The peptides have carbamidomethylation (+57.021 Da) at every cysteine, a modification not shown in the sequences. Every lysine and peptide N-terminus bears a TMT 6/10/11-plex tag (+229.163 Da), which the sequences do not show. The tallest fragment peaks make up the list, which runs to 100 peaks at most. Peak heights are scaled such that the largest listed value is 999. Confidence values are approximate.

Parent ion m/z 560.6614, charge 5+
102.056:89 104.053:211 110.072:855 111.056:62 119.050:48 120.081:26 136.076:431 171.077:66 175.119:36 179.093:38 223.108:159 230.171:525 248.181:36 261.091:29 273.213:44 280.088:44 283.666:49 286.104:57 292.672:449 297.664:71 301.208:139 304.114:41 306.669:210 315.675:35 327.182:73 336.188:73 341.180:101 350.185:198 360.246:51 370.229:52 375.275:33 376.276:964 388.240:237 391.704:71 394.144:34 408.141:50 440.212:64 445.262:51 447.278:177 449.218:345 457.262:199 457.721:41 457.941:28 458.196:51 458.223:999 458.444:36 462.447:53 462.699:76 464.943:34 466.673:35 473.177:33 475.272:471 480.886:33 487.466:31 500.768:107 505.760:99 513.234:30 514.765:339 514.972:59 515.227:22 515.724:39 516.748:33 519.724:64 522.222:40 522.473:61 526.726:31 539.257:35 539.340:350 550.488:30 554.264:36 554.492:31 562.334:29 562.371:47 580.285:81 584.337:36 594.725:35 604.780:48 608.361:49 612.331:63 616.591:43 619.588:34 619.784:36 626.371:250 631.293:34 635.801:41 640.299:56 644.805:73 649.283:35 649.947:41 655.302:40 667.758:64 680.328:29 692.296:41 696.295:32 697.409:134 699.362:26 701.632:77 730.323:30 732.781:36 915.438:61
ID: ASSHSTDLMEAMAMGSVEASYK with a calcium ion in place of two protons (+37.947 Da) (unlocalised) [very likely]
Species: Mus musculus
Fragment ions:
- 376.276: y1
- 539.340: y2
- 626.371: y3
- 697.409: y4
- 554.264: y8++
- 619.784: y9++
- 655.302: y10++
- 301.208: b1
- 388.240: b2
- 475.272: b3
- 612.331: b4
- 306.669: b4++
- 699.362: b5
- 350.185: b5++
- 915.438: b7
- 458.223: b7++
- 514.765: b8++
- 580.285: b9++
- 644.805: b10++
- 680.328: b11++
- 608.361: y3-H2O
- 516.748: y7-H2O++
- 370.229: b2-H2O
- 457.262: b3-H2O
- 297.664: b4-H2O++
- 341.180: b5-H2O++
- 391.704: b6-H2O++
- 449.218: b7-H2O++
- 505.760: b8-H2O++
- 635.801: b10-H2O++
- 273.213: a1
- 360.246: a2
- 447.278: a3
- 584.337: a4
- 261.091: ME internal
- 286.104: STD-H2O internal
- 304.114: STD internal
- 102.056: Imm-E
- 104.053: Imm-M
- 110.072: Imm-H
- 136.076: Imm-Y
- 230.171: whole tag

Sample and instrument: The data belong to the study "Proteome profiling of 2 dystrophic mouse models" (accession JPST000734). The analysed material came from Mus musculus. Sample details: strain: C57BL/6 background; material: tibialis anterior muscle; health: mixed: healthy and Duchenne muscular dystrophy models; time: 16 weeks of age; multiplexed genotypes: wild type, mdx, mdx52 (3 mice each); fraction: IEF fraction 60. Digested with trypsin. Acquired on Q Exactive with HCD.